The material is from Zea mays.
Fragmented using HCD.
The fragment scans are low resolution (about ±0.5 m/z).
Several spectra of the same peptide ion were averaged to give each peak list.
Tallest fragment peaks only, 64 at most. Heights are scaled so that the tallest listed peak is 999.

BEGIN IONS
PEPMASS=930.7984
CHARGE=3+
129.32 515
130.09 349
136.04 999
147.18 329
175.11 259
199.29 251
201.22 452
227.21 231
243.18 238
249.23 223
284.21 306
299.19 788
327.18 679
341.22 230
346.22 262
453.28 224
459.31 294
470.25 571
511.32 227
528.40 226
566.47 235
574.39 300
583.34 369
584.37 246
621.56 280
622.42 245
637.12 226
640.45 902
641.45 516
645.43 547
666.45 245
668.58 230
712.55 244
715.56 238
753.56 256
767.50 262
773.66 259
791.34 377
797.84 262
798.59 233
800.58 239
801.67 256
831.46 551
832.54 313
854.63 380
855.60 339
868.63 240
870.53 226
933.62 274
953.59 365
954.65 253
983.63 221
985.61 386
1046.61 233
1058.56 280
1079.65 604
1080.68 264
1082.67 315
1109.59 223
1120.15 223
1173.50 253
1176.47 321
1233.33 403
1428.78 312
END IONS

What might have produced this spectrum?
1. YYLLM(ox)NRPEVSDTLFTWADLQAK [90%]

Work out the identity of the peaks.
136.04  immonium Y
299.19  a2
327.18  b2
1079.65  y9
831.46  y7
645.43  y6
201.22  y2-NH3
147.18  y1
1176.47  y20++
832.54  y7 M+1
574.39  y5
459.31  y4
1080.68  y9 M+1
797.84  y14++
346.22  y3

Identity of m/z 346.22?
Identity of m/z 346.22: y3 - the last 3 residues (QAK), charge 1+.

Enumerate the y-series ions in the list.
y1, y3, y4, y5, y6, y7, y9, y14 and y20.

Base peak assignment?
Peak m/z 136.04 -> immonium Y: the immonium ion of tyrosine.